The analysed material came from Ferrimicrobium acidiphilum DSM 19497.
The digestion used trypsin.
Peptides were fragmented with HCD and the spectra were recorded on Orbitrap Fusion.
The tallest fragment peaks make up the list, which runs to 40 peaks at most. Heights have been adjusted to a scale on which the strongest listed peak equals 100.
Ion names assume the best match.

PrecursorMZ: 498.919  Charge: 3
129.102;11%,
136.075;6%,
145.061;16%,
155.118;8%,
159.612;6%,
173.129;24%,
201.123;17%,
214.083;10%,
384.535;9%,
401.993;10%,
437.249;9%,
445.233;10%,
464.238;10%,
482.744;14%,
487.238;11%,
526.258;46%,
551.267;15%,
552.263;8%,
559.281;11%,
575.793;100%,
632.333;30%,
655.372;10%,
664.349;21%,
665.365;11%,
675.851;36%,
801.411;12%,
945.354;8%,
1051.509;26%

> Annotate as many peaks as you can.
y4+	464.238
y5+	551.267
y6+	664.349
y7+	801.411
y8++	482.744
y9+	1051.509
y9++	526.258
y10++	575.793
y11++	632.333
y12++	675.851
b2+	145.061
y1-H2O+	129.102
b3-H2O+	214.083
internal SL-CO	173.129
internal SL	201.123
Y immonium	136.075

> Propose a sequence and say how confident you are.
GSSLVSYHLSSTEK
Certainty: 99%
Other possibilities: none

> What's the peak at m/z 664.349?
The annotation at m/z 664.349 is y6+, which stands for the last 6 residues (LSSTEK), charge 1+.

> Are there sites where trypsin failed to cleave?
No missed sites.

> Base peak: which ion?
m/z 575.793 is assigned as y10++, that is, the last 10 residues (VSYHLSSTEK), charge 2+.

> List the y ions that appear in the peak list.
y4, y5, y6, y7, y8, y9, y10, y11 and y12.